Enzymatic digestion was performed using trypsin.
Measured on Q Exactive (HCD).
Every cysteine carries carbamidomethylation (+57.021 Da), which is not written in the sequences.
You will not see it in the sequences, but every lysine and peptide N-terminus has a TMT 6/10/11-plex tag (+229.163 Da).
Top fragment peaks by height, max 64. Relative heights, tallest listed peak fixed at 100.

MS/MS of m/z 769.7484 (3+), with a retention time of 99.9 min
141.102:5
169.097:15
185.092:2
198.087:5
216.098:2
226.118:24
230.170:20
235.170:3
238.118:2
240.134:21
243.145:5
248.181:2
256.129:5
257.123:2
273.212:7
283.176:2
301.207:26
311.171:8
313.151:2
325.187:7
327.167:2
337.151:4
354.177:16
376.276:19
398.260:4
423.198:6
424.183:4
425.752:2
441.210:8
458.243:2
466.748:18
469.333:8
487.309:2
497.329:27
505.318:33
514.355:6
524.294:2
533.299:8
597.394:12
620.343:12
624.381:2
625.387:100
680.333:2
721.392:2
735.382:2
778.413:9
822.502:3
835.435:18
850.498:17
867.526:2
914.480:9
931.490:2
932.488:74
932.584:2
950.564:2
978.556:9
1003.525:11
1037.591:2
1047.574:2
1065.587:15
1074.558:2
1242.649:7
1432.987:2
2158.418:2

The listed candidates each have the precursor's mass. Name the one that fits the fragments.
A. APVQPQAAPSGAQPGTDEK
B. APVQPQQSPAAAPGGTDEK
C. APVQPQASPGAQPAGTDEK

Option B.

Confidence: confident
Fragment matches: 625.39 is b4 | 932.49 is y7 | 505.32 is y2 | 497.33 is b3 | 301.21 is b1 | 226.12 is internal QP | 240.13 is internal PAA | 230.17 is cleaved tag | 376.28 is y1 | 835.44 is y6 | 466.75 is y7++ | 850.50 is b6 | 354.18 is internal QPQ | 1065.59 is b8 | 169.10 is internal PA | 597.39 is a4 | 620.34 is y3 | 1003.53 is y8 | 978.56 is b7 | 914.48 is y7-H2O | 778.41 is y5 | 441.21 is internal PQQS | 311.17 is internal PAAA | 469.33 is a3 | 325.19 is internal PVQ | 1242.65 is y11 | 273.21 is a1 | 141.10 is internal PA-CO | 256.13 is internal SPA | 198.09 is internal QS-H2O | 398.26 is b2 | 822.50 is a6 | 1037.59 is a8 | 327.17 is internal SPAA | 487.31 is y2-H2O | 1074.56 is y9 | 185.09 is internal SP | 721.39 is y4 | 216.10 is internal QS | 1047.57 is b8-H2O | 313.15 is internal QSP | 257.12 is internal QQ | 238.12 is internal SPA-H2O | 950.56 is a7